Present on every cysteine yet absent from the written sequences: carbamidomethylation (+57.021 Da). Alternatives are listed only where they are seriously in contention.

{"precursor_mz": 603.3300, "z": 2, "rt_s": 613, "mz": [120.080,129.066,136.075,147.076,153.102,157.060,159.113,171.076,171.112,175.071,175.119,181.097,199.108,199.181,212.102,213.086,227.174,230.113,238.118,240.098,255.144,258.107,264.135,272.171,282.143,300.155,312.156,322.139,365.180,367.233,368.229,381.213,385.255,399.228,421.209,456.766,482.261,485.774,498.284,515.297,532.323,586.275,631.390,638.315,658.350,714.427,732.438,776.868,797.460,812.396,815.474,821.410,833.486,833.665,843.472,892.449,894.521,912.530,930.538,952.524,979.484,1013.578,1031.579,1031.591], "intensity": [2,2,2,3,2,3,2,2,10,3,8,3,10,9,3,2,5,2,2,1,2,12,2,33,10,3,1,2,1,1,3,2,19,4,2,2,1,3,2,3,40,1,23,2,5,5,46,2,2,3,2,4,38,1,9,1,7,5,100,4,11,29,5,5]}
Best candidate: SSTPTTVFPIR
Posterior probability: 95%
Calculated mass: 1204.6452 Da
Precursor mass error: +0.2 ppm
Explained intensity: 73%
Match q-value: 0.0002
Order not fixed by the main ion series: P9-I10
Annotated peaks: y1 = 175.119, y3 = 385.255, y4 = 532.323, y5 = 631.390, y6 = 732.438, y7 = 833.486, y8 = 930.538, y9 = 1031.591, b2 = 175.071, b8 = 821.410, y3-NH3 = 368.229, y4-NH3 = 515.297, y6-H2O = 714.427, y7-H2O = 815.474, y8-H2O = 912.530, y8-H2O++ = 456.766, y9-H2O = 1013.578, b2-H2O = 157.060, b3-H2O = 258.107, a2 = 147.076, internal-TP-CO = 171.112, internal-TP-H2O = 181.097, internal-TP = 199.108, internal-TPT-H2O = 282.143, internal-TPT = 300.155, Imm-F = 120.080

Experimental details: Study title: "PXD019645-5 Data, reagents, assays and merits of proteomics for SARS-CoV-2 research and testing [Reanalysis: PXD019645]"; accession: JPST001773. Enzyme used for proteolysis: trypsin. The mass spectrometer used for acquisition was Orbitrap Fusion Lumos.